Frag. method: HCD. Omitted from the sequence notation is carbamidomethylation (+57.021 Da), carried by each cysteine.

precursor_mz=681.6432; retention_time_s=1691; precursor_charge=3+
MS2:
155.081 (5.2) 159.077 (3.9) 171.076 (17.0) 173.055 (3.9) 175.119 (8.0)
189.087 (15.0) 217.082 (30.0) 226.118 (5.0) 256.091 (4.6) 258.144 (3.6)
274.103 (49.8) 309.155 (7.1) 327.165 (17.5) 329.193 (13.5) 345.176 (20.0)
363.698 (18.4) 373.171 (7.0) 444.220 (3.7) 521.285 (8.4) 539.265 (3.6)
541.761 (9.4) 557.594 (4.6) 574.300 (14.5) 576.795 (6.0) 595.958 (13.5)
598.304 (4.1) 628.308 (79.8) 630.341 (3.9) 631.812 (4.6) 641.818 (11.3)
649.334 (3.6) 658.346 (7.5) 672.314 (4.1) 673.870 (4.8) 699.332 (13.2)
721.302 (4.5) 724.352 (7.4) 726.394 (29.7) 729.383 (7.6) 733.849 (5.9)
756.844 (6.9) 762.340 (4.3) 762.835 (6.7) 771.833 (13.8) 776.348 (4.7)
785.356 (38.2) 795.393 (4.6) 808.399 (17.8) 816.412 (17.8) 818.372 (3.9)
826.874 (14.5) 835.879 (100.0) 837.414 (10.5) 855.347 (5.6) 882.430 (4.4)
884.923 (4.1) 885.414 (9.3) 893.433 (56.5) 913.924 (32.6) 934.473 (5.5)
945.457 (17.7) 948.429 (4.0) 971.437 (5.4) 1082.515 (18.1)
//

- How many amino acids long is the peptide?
  The peptide is 19 residues long.

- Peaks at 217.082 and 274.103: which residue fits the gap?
  That is a gap of 57.021, so it matches glycine (G) (residue mass 57.021).

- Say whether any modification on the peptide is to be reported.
  Yes, the peptide has deamidation on N7.

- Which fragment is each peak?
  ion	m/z
y4	521.285
y5	658.346
y6	729.383
y7	816.412
y8	945.457
y9	1082.515
y9++	541.761
y10++	598.304
y11++	641.818
y12++	699.332
y13++	756.844
y14++	785.356
y15++	835.879
y16++	885.414
y17++	913.924
y18++	971.437
b2	217.082
b3	274.103
b4	373.171
y14-H2O++	776.348
y15-H2O++	826.874
b3-H2O	256.091
a2	189.087
a4	345.176
int TG	159.077
int DG	173.055
int GVT	258.144

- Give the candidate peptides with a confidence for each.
  TDGVTGN[Deamidated]DSLHESAHSMRK (confidence 99%)

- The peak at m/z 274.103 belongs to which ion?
  m/z 274.103, ion b3, the first 3 residues (TDG), charge 1+.

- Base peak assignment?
  The m/z 835.879 peak is y15++, meaning the last 15 residues (TGNDSLHESAHSMRK), charge 2+.

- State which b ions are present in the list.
  b2, b3 and b4.